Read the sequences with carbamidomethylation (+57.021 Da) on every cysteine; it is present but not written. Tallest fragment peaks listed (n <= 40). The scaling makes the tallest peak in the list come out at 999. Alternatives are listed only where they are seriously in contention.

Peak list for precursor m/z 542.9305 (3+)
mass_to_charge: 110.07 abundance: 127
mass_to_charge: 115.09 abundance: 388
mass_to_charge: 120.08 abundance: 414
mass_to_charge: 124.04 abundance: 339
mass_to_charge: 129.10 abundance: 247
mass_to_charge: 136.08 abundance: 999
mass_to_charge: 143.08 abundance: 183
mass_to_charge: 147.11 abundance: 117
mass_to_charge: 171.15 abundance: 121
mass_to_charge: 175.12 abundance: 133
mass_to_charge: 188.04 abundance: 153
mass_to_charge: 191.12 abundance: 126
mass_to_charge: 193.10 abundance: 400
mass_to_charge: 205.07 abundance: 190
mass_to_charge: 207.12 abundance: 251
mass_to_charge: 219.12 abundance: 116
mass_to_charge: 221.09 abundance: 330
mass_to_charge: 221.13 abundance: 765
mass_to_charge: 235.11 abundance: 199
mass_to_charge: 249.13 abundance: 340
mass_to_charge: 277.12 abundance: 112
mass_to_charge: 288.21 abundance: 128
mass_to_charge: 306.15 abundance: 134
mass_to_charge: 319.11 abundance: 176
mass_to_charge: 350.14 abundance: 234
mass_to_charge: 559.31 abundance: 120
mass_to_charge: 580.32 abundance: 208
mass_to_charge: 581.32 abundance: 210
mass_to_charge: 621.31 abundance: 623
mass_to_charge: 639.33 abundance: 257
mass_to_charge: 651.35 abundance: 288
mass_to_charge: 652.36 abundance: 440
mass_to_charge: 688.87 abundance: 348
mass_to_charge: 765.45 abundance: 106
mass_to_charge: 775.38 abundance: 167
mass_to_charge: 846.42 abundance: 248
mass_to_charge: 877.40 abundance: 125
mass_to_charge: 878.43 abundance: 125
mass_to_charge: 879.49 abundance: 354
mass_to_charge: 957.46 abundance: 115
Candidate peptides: {"AAYAFEQATDFHQK": "high"}
Modifications: none; Molecular formula: C74H103N19O23; Calculated mass: 1625.7474 Da; Precursor error: +13.7 ppm; Explained intensity: 31%; Cleavages seen: 6 of 13; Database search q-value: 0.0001; Taxon: Carnobacterium maltaromaticum
Peaks accounted for:
* 147.11 = y1
* 559.31 = y4
* 775.38 = y6
* 846.42 = y7
* 143.08 = b2
* 306.15 = b3
* 129.10 = y1-H2O
* 957.46 = y8-NH3
* 115.09 = a2
* 110.07 = imm(H)
* 120.08 = imm(F)
* 136.08 = imm(Y)

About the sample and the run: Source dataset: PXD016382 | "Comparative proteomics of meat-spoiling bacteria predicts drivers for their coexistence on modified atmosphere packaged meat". Sample conditions: material: bacterial cells; medium: meat simulation medium; time: exponential growth phase. Proteins were digested with trypsin. The measurements used Q Exactive HF-X as the mass spectrometer and HCD for fragmentation.